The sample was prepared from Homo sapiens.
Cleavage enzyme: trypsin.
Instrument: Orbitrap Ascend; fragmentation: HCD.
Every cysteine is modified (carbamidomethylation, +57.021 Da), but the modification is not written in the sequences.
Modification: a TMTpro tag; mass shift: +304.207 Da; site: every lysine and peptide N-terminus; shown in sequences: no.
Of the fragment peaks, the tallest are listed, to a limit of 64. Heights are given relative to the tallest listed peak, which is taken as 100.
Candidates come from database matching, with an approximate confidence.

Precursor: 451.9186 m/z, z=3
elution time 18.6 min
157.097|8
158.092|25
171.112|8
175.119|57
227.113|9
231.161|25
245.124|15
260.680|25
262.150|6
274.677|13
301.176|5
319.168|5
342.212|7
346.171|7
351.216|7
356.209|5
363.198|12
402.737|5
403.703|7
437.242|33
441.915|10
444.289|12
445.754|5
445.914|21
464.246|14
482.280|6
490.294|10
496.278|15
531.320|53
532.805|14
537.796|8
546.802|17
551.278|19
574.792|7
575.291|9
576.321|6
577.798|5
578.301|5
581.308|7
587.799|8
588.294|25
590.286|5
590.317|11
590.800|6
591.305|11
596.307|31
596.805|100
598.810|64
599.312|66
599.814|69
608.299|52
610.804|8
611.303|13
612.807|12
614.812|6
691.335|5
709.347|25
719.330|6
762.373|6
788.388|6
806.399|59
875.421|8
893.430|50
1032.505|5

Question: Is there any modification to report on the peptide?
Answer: None to report.

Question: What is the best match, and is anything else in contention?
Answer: RSPTGSTTSR, 99%

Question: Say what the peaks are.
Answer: 158.092 y1-NH3, 175.119 y1, 231.161 b1 2+, 245.124 y2-NH3, 262.150 y2, 274.677 b2 2+, 346.171 y3-NH3, 363.198 y3, 403.703 y8 2+, 437.242 b6-NH3 2+, 445.754 b6 2+, 445.914 precursor-H2O 3+, 464.246 y4, 496.278 b7 2+, 531.320 b2-NH3, 537.796 b8-H2O 2+, 546.802 b8 2+, 551.278 y5, 581.308 b9-H2O 2+, 590.286 y6-H2O, 590.317 b9 2+, 608.299 y6, 691.335 y7-H2O, 709.347 y7, 788.388 y8-H2O, 806.399 y8, 875.421 y9-H2O, 893.430 y9

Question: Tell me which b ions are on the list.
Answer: b1, b2, b6, b7, b8 and b9.